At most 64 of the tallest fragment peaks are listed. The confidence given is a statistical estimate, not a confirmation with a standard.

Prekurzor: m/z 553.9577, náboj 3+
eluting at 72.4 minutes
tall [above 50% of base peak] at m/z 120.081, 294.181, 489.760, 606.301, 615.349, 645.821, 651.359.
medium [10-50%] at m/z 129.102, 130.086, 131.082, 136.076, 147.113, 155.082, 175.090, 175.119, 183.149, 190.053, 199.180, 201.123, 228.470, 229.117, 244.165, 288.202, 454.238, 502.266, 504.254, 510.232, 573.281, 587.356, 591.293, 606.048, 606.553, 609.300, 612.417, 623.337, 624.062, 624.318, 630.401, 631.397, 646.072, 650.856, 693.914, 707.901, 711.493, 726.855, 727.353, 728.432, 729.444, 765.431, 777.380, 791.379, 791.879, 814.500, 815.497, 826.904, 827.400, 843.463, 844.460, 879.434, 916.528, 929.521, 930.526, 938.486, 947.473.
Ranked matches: {"HTSPSVISDLFTDIK": "90%"}
PTMs: none
Theoretical neutral mass: 1658.8516 Da
Protein match: Nesprin-2 (SYNE2, Q8WXH0)
Position in protein: 48-62
Residues whose order the peaks leave open: H1-S5, S8-L10, F11-I14
Annotation: immonium F 120.081; y1-H2O 129.102; b6 609.300; b6-H2O 591.293; y8 938.486; y1 147.113; b5 510.232; y5 623.337; y1-NH3 130.086

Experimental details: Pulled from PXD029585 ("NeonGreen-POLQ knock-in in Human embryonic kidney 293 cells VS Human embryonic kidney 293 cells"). The analysed material came from Homo sapiens. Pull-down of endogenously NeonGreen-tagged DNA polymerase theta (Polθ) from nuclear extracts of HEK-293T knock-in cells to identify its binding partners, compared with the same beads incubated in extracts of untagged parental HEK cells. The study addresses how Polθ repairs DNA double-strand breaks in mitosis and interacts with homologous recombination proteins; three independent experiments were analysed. Protein digestion was performed with trypsin. Setup: Orbitrap Exploris 480, HCD.